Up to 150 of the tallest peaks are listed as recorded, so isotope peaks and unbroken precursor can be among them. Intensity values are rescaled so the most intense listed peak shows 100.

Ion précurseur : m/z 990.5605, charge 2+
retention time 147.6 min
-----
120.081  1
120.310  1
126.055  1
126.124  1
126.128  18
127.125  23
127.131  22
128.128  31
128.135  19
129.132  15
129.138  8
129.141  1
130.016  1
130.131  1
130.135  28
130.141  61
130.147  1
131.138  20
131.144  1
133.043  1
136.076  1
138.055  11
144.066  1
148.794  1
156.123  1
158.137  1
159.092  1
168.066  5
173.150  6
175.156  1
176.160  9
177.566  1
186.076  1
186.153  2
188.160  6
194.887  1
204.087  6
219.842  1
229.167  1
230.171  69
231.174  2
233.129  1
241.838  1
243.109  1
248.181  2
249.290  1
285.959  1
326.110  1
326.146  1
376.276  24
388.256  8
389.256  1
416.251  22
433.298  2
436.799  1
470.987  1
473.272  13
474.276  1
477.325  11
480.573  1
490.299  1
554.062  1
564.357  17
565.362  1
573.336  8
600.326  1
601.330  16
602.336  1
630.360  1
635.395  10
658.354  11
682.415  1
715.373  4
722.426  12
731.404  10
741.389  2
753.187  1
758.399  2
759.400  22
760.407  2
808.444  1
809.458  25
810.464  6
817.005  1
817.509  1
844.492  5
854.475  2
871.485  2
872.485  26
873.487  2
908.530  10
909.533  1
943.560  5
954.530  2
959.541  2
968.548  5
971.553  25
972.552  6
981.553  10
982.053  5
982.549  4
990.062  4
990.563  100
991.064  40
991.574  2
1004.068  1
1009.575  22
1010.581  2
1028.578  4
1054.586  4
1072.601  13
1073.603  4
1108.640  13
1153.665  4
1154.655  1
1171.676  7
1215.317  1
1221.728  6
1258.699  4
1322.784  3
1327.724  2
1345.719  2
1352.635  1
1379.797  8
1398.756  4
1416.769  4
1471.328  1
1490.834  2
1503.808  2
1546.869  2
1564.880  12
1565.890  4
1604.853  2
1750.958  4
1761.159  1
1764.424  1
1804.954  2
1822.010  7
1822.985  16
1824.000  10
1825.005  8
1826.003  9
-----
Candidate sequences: {"[TMT6plex]-WGQGTLVTVSSASTK[TMT6plex]": "very strong"}
Modifications: a TMT 6/10/11-plex tag on the N-terminus and a TMT 6/10/11-plex tag on K15
Elemental formula: C82[13C]8H148N20[15N]2O27
Intensity explained: 85%
Bonds covered: 14 of 14
Protein: Immunoglobulin gamma-1 heavy chain (P0DOX5)
Residues: 109-123
Cleavage: one end was not made by the enzyme
Matched peaks:
mz,ion
990.563,precursor(2+)
230.171,cleaved tag
130.141,reporter ion
991.064,precursor(2+) 13C
128.128,reporter ion
130.135,reporter ion
872.485,b6
809.458,y6
971.553,b7
376.276,y1
127.125,reporter ion
759.400,b5
1009.575,y8
127.131,reporter ion
416.251,b1
131.138,reporter ion
128.135,reporter ion
126.128,reporter ion
564.357,y3
601.330,b3
129.132,reporter ion
1072.601,b8
1108.640,y9
473.272,b2
1564.880,y14
722.426,y5
477.325,y2
658.354,b4
731.404,a5
908.530,y7
635.395,y4
981.553,precursor-H2O(2+)
573.336,a3
129.138,reporter ion
388.256,a1
1379.797,y12
1171.676,b9
972.552,b7 13C
1221.728,y10
810.464,y6 13C
982.053,precursor-H2O(2+) 13C
943.560,a7
844.492,a6
1073.603,b8 13C
1153.665,b9-H2O
1416.769,b12
1258.699,b10
982.549,precursor-H2O(2+) 13C2
1054.586,b8-H2O
1398.756,b12-H2O
1565.890,y14 13C
1322.784,y11
1503.808,b13
1010.581,y8 13C
1546.869,y14-H2O
873.487,b6 13C
1327.724,b11-H2O
760.407,b5 13C
231.174,cleaved tag 13C
741.389,b5-H2O
991.574,precursor(2+) 13C2
954.530,b7-NH3
854.475,b6-H2O
1604.853,b14
1490.834,y13-NH3
131.144,reporter ion
243.109,internal-GQG
909.533,y7 13C
130.147,reporter ion
565.362,y3 13C
130.131,reporter ion
389.256,a1 13C
630.360,a4
602.336,b3 13C
474.276,b2 13C
159.092,immonium W
126.124,reporter ion
129.141,reporter ion

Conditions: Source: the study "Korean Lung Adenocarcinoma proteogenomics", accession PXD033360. In terms of species, the sample is from Homo sapiens. Sample details: material: lung tissue; clinical group: never-smoker lung adenocarcinoma without EGFR or ALK alteration; extract: tryptic peptides, high-pH reversed-phase fraction, global proteome; fraction: 19. The digesting enzyme was trypsin. The peptide ions were fragmented by HCD; the mass spectrometer was Q Exactive.